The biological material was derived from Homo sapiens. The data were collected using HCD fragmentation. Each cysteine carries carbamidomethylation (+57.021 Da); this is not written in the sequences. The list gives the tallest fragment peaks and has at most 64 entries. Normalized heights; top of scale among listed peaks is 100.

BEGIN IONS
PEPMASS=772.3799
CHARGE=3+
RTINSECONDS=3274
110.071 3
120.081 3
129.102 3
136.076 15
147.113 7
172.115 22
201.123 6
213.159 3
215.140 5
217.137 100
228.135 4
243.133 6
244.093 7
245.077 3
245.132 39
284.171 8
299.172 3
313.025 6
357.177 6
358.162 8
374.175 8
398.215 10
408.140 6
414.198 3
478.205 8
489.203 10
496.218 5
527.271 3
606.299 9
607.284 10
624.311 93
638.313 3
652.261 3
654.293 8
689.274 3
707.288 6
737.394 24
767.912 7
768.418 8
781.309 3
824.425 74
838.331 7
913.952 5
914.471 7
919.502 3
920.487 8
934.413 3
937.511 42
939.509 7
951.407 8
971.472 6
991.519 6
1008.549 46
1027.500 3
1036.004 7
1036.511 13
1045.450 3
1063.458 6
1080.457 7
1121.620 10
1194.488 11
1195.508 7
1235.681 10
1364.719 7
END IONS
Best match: MLEDYEGLENLAISLPENHK
ID confidence: 99%
Close rivals: n/a
Modified residues: none; Chemical formula: C101H159N25O35S; Matched intensity: 87%; Bond coverage: 17 of 19; Protein: WD repeat-containing protein 35 (WDR35, Q9P2L0); Location: 838-857; Order not fixed by the main ion series: M1-L2, P16-E17
What each peak is:
mz,ion
110.07,imm(H)
129.10,y1-H2O
136.08,imm(Y)
147.11,y1
201.12,int IS
215.14,int LE-CO
217.14,a2
228.14,int NL
243.13,int LE
244.09,int EN
245.08,int ED
245.13,b2
284.17,y2
299.17,int NLA
357.18,int LEN
358.16,int LED
374.18,b3
398.22,y3
408.14,int EDY
414.20,int GLEN
478.21,int PENH
489.20,b4
606.30,y5-H2O
607.28,y5-NH3
624.31,y5
652.26,b5
737.39,y6
767.91,y14++
768.42,y14++ 13C
781.31,b6
824.43,y7
838.33,b7
919.50,y8-H2O
920.49,y8-NH3
937.51,y8
951.41,b8
971.47,y17++
991.52,y9-NH3
1008.55,y9
1027.50,y18-NH3++
1036.00,y18++
1036.51,y18++ 13C
1080.46,b9
1121.62,y10
1194.49,b10
1235.68,y11
1364.72,y12